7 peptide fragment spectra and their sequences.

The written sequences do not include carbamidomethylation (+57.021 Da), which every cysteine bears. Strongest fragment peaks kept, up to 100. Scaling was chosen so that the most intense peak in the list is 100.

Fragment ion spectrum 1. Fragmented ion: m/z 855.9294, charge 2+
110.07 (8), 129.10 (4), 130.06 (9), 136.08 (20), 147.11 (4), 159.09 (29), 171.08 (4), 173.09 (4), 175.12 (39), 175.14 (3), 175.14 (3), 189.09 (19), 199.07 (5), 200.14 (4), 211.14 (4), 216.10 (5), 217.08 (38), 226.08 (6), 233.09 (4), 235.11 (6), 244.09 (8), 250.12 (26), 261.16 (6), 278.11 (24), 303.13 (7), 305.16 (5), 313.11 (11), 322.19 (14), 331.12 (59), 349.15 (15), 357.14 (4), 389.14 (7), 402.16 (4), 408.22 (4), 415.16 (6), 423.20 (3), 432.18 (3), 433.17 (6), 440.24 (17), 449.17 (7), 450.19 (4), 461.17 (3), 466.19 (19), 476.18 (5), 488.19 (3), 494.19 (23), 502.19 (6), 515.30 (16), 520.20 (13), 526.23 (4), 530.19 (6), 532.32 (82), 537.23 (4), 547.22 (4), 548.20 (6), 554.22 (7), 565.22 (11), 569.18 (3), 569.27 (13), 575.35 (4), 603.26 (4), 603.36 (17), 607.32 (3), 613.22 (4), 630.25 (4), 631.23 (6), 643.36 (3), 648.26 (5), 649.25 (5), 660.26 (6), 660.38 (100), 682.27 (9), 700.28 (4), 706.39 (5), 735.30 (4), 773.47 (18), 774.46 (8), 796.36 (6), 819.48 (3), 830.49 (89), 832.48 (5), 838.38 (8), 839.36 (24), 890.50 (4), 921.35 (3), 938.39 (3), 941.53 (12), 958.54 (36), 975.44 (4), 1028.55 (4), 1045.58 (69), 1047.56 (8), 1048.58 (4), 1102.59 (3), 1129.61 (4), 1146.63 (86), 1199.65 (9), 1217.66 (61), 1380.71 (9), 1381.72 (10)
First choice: SENYATSQGIGAPLFR, probability 99%
Mods: none | Precursor error: +4.1 ppm | Bond coverage: 12 of 15 | Neutral mass: 1709.844 Da
Fragment matches:
* 136.08 = Y immonium
* 173.09 = int(AT)
* 175.12 = y1
* 189.09 = a2
* 199.07 = b2-H2O
* 211.14 = int(PL)
* 216.10 = int(SQ)
* 217.08 = b2
* 226.08 = int(EN-H2O)
* 235.11 = int(YA)
* 244.09 = int(EN)
* 250.12 = int(NY-CO)
* 278.11 = int(NY)
* 303.13 = a3
* 305.16 = y2-NH3
* 313.11 = b3-H2O
* 322.19 = y2
* 331.12 = b3
* 349.15 = int(NYA)
* 450.19 = int(NYAT)
* 466.19 = a4
* 476.18 = b4-H2O
* 494.19 = b4
* 515.30 = y4-NH3
* 532.32 = y4
* 537.23 = a5
* 547.22 = b5-H2O
* 548.20 = b5-NH3
* 565.22 = b5
* 603.36 = y5
* 643.36 = y6-NH3
* 648.26 = b6-H2O
* 660.38 = y6
* 735.30 = b7-H2O
* 830.49 = y8
* 921.35 = b9-NH3
* 941.53 = y9-NH3
* 958.54 = y9
* 1028.55 = y10-NH3
* 1045.58 = y10
* 1129.61 = y11-NH3
* 1146.63 = y11
* 1199.65 = y12-H2O
* 1217.66 = y12
* 1380.71 = y13
* 1381.72 = y13 M+1

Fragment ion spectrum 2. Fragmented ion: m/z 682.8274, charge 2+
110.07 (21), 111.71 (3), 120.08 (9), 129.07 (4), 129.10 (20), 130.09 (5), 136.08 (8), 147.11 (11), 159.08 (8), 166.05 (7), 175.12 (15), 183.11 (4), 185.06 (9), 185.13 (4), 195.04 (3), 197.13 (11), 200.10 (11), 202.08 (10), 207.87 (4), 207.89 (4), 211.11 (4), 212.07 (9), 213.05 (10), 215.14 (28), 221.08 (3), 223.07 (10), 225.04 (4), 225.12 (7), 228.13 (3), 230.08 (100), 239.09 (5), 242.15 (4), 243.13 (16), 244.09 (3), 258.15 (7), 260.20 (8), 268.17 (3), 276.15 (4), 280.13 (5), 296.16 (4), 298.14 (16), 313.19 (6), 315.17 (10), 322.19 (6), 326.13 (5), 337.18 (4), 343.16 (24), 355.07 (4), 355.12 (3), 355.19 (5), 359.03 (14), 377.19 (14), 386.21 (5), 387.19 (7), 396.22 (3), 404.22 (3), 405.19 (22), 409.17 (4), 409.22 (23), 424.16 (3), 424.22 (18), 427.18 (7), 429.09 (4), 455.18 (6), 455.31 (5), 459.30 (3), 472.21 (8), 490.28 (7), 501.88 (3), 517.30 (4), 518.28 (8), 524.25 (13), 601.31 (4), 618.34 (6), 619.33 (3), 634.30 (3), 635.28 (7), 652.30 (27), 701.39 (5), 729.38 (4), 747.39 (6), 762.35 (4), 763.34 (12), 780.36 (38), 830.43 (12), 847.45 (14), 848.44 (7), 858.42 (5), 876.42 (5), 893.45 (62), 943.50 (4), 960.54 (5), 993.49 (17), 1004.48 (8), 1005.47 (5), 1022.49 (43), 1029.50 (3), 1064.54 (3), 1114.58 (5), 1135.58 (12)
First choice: DNLELQQDSFR, probability 99%
Mods: none | Precursor error: +2.5 ppm | Bond coverage: 9 of 10 | Neutral mass: 1363.640 Da
Fragment matches:
* 120.08 = F immonium
* 175.12 = y1
* 202.08 = a2
* 212.07 = b2-H2O
* 213.05 = b2-NH3
* 215.14 = int(LE-CO)
* 225.12 = int(LE-H2O)
* 228.13 = int(NL)
* 230.08 = b2
* 242.15 = int(LQ)
* 243.13 = int(LE)
* 244.09 = int(QD)
* 315.17 = a3
* 322.19 = y2
* 326.13 = b3-NH3
* 343.16 = b3
* 409.22 = y3
* 455.18 = b4-NH3
* 472.21 = b4
* 524.25 = y4
* 634.30 = y5-H2O
* 635.28 = y5-NH3
* 652.30 = y5
* 762.35 = y6-H2O
* 763.34 = y6-NH3
* 780.36 = y6
* 876.42 = y7-NH3
* 893.45 = y7
* 1004.48 = y8-H2O
* 1005.47 = y8-NH3
* 1022.49 = y8
* 1135.58 = y9

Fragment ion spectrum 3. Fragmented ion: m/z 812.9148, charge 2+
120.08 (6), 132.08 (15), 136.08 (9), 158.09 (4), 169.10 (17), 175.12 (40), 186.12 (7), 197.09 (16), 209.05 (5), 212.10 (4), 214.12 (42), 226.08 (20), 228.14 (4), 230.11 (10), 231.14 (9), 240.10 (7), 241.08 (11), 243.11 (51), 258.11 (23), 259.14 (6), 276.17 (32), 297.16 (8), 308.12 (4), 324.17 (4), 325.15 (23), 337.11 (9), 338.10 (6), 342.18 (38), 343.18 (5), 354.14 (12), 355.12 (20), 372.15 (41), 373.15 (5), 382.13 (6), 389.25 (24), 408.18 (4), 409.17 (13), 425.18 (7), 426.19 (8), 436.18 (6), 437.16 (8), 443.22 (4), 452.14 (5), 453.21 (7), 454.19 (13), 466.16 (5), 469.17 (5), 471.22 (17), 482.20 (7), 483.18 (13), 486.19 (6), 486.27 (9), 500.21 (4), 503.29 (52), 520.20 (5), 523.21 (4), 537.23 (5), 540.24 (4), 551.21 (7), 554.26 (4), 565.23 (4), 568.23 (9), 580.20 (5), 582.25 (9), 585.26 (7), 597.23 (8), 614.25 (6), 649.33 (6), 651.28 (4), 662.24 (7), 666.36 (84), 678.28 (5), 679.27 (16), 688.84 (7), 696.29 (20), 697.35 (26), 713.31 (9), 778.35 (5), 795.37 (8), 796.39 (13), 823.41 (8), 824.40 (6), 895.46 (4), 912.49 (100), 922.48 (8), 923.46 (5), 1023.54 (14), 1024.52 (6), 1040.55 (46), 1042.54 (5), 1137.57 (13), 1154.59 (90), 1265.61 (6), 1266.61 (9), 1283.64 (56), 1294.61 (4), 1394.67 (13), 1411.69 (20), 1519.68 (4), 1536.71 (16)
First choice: VNQENQVFYNLTR, probability 90%
Mods: none | Precursor error: +8.9 ppm | Bond coverage: 10 of 12 | Neutral mass: 1623.815 Da
Fragment matches:
* 120.08 = F immonium
* 136.08 = Y immonium
* 158.09 = y1-NH3
* 175.12 = y1
* 186.12 = a2
* 197.09 = b2-NH3
* 214.12 = b2
* 228.14 = int(QV)
* 230.11 = int(QE-CO)
* 240.10 = int(QE-H2O)
* 243.11 = int(NQ)
* 258.11 = int(QE)
* 259.14 = y2-NH3
* 276.17 = y2
* 324.17 = b3-H2O
* 325.15 = b3-NH3
* 342.18 = b3
* 354.14 = int(NQE-H2O)
* 372.15 = int(NQE)
* 389.25 = y3
* 425.18 = int(FYN)
* 443.22 = a4
* 453.21 = b4-H2O
* 454.19 = b4-NH3
* 471.22 = b4
* 486.19 = int(NQEN)
* 486.27 = y4-NH3
* 500.21 = int(QENQ)
* 503.29 = y4
* 568.23 = b5-NH3
* 585.26 = b5
* 649.33 = y5-NH3
* 666.36 = y5
* 696.29 = b6-NH3
* 697.35 = y11-H2O++
* 713.31 = b6
* 796.39 = y6-NH3
* 895.46 = y7-NH3
* 912.49 = y7
* 1040.55 = y8
* 1137.57 = y9-NH3
* 1154.59 = y9
* 1265.61 = y10-H2O
* 1266.61 = y10-NH3
* 1283.64 = y10
* 1394.67 = y11-NH3
* 1411.69 = y11

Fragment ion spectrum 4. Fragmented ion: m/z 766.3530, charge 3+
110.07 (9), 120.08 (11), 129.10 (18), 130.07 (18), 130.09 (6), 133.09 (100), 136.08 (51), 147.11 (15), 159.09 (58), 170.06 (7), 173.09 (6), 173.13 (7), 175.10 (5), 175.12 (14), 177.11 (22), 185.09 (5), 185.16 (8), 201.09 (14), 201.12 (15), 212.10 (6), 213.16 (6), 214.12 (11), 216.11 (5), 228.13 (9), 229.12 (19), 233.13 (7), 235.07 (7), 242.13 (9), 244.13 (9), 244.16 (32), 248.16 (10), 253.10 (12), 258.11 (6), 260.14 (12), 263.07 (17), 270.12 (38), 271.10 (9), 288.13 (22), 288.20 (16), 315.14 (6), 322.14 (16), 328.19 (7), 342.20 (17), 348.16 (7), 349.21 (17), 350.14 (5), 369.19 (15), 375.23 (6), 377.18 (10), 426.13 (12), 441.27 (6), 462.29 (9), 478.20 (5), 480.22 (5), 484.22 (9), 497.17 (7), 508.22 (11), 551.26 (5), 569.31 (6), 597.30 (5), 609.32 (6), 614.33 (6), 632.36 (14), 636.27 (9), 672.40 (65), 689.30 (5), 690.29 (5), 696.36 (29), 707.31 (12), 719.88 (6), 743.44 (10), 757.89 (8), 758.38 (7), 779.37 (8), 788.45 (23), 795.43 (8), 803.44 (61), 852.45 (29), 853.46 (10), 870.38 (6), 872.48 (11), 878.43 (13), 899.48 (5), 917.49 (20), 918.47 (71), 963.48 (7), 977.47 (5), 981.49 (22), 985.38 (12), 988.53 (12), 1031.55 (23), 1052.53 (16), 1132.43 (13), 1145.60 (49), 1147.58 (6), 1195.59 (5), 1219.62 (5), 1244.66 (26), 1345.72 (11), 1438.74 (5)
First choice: TGYWQAYDM(ox)IAEGVSM(ox)ITTK, probability 99%
Mods: oxidation on M9 and oxidation on M16 | Precursor error: -0.9 ppm | Bond coverage: 16 of 19 | Neutral mass: 2296.037 Da
Fragment matches:
* 129.10 = y1-H2O
* 130.09 = y1-NH3
* 136.08 = Y immonium
* 147.11 = y1
* 159.09 = W immonium
* 244.13 = int(GVS)
* 248.16 = y2
* 258.11 = int(AEG)
* 322.14 = b3
* 348.16 = int(SM(ox)I)
* 349.21 = y3
* 426.13 = int(YDM(ox))
* 462.29 = y4
* 480.22 = a4
* 508.22 = b4
* 609.32 = y5
* 632.36 = y6-CH4SO
* 636.27 = b5
* 689.30 = b6-H2O
* 690.29 = b6-NH3
* 696.36 = y6
* 707.31 = b6
* 788.45 = y8-CH4SO
* 795.43 = y7
* 852.45 = y8
* 870.38 = b7
* 917.49 = y9-CH4SO
* 963.48 = y9-H2O
* 981.49 = y9
* 988.53 = y10-CH4SO
* 1052.53 = y10
* 1132.43 = b9

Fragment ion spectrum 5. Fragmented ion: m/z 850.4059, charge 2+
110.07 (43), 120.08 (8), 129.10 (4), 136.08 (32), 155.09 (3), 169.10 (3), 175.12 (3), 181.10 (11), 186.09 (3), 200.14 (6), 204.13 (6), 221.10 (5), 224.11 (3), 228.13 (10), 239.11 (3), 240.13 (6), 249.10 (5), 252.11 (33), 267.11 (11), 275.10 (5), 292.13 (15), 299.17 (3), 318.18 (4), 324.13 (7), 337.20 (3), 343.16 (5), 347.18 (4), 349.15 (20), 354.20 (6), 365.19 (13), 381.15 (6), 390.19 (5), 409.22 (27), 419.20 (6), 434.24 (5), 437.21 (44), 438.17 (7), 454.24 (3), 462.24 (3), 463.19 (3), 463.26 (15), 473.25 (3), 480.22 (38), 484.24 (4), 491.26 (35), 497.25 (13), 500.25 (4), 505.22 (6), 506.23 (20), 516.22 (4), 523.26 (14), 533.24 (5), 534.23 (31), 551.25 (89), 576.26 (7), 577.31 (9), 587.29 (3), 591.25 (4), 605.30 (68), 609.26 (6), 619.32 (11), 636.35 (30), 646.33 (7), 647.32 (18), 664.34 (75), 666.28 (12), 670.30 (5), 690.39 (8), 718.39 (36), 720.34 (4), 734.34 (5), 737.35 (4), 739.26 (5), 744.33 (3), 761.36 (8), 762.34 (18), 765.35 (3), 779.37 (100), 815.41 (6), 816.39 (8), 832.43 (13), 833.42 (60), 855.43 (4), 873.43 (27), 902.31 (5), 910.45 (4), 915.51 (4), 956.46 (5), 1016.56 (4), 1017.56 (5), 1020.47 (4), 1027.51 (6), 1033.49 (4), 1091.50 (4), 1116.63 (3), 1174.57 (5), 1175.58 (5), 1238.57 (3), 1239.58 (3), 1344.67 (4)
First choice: YQGLFAM(ox)PSLADADGK, probability 90%
Mods: oxidation on M7 | Precursor error: +2.9 ppm | Bond coverage: 10 of 15 | Neutral mass: 1698.797 Da
Fragment matches:
* 120.08 = F immonium
* 129.10 = y1-H2O
* 136.08 = Y immonium
* 204.13 = y2
* 275.10 = b2-NH3
* 292.13 = b2
* 349.15 = b3
* 390.19 = y4
* 434.24 = a4
* 437.21 = y9++
* 462.24 = b4
* 505.22 = y5
* 576.26 = y6
* 855.43 = y9-H2O
* 873.43 = y9
* 956.46 = y10-CH4SO
* 1020.47 = y10
* 1027.51 = y11-CH4SO
* 1091.50 = y11
* 1174.57 = y12-CH4SO
* 1238.57 = y12
* 1239.58 = y12 M+1
* 1344.67 = y14-CH4SO

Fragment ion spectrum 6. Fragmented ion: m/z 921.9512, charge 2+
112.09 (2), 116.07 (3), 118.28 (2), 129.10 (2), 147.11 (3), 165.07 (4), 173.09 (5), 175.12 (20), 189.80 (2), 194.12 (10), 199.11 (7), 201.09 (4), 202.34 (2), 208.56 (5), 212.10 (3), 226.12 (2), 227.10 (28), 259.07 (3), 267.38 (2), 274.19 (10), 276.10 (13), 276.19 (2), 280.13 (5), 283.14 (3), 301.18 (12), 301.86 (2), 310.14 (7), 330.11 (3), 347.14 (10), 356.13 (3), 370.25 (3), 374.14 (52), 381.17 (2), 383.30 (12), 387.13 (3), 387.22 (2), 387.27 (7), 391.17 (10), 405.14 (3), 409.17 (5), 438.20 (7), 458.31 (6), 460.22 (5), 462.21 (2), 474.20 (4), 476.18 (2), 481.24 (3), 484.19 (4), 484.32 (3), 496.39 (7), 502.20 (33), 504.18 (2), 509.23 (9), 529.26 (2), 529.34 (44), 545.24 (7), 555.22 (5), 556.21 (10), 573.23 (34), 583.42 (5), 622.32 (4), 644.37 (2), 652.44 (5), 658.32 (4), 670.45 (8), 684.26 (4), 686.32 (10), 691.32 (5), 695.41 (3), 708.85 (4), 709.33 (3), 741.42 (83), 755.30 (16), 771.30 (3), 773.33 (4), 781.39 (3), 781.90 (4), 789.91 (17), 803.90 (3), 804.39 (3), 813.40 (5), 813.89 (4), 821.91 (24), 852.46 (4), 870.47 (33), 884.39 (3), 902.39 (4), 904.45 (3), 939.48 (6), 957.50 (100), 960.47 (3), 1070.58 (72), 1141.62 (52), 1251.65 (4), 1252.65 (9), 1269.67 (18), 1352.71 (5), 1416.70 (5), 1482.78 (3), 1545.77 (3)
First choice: EAPEM(ox)QALSEPDAALVR, probability 99%
Mods: oxidation on M5 | Precursor error: +2.7 ppm | Bond coverage: 15 of 16 | Neutral mass: 1841.888 Da
Fragment matches:
* 112.09 = R-NH3 immonium
* 173.09 = a2
* 175.12 = y1
* 199.11 = int(PE-CO)
* 201.09 = b2
* 227.10 = int(PE)
* 274.19 = y2
* 276.10 = int(M(ox)Q)
* 280.13 = b3-H2O
* 347.14 = int(M(ox)QA)
* 356.13 = int(PEM(ox)-H2O)
* 370.25 = y3-NH3
* 374.14 = int(PEM(ox))
* 387.13 = int(EM(ox)Q-H2O)
* 387.27 = y3
* 405.14 = int(EM(ox)Q)
* 409.17 = b4-H2O
* 458.31 = y4
* 460.22 = int(M(ox)QAL)
* 476.18 = int(EM(ox)QA)
* 502.20 = int(PEM(ox)Q)
* 529.34 = y5
* 556.21 = b5-H2O
* 573.23 = int(PEM(ox)QA)
* 644.37 = y6
* 684.26 = b6-H2O
* 686.32 = int(PEM(ox)QAL)
* 708.85 = y13++
* 741.42 = y7
* 755.30 = b7-H2O
* 789.91 = y15-CH4SO++
* 813.40 = y15-NH3++
* 821.91 = y15++
* 852.46 = y8-H2O
* 870.47 = y8
* 939.48 = y9-H2O
* 957.50 = y9
* 1070.58 = y10
* 1141.62 = y11
* 1251.65 = y12-H2O
* 1252.65 = y12-NH3
* 1269.67 = y12
* 1352.71 = y13-CH4SO
* 1416.70 = y13
* 1545.77 = y14

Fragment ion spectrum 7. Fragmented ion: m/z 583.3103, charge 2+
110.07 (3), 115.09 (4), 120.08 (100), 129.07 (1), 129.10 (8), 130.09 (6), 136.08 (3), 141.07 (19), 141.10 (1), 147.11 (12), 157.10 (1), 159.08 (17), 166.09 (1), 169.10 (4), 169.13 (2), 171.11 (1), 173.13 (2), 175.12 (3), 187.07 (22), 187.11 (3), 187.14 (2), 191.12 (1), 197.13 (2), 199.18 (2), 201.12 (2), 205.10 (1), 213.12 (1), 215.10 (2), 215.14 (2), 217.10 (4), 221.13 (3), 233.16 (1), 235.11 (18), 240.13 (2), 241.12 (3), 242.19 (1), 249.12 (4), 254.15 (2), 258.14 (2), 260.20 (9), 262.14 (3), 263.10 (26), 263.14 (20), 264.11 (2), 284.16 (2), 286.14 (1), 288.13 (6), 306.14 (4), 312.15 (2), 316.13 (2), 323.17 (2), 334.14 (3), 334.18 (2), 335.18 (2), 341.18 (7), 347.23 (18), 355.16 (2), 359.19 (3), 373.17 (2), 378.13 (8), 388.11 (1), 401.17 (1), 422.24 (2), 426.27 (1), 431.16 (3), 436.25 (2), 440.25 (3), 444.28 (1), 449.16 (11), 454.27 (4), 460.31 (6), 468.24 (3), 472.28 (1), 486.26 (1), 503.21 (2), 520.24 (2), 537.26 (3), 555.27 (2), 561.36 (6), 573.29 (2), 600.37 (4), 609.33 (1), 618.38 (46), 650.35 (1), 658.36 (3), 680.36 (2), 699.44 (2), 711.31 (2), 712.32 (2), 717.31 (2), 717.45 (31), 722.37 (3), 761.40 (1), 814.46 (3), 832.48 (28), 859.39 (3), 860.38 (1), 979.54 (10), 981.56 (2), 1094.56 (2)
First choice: ADFDVGTLSLK, probability 99%
Mods: none | Precursor error: +2.9 ppm | Bond coverage: 9 of 10 | Neutral mass: 1164.606 Da
Fragment matches:
* 120.08 = F immonium
* 129.10 = y1-H2O
* 130.09 = y1-NH3
* 147.11 = y1
* 157.10 = int(VG)
* 159.08 = a2
* 173.13 = int(LS-CO)
* 187.07 = b2
* 187.11 = int(DV-CO)
* 187.14 = int(TL-CO)
* 197.13 = int(TL-H2O)
* 201.12 = int(LS)
* 215.10 = int(DV)
* 215.14 = int(TL)
* 235.11 = int(DF-CO)
* 240.13 = int(VGT-H2O)
* 242.19 = y2-H2O
* 258.14 = int(VGT)
* 260.20 = y2
* 263.10 = int(DF)
* 306.14 = a3
* 316.13 = b3-H2O
* 334.14 = b3
* 347.23 = y3
* 373.17 = int(DVGT)
* 378.13 = int(DFD)
* 431.16 = b4-H2O
* 449.16 = b4
* 460.31 = y4
* 561.36 = y5
* 600.37 = y6-H2O
* 618.38 = y6
* 699.44 = y7-H2O
* 717.45 = y7
* 814.46 = y8-H2O
* 832.48 = y8
* 979.54 = y9

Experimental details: Protein cleavage by trypsin. Instrument and fragmentation method: Q Exactive, HCD.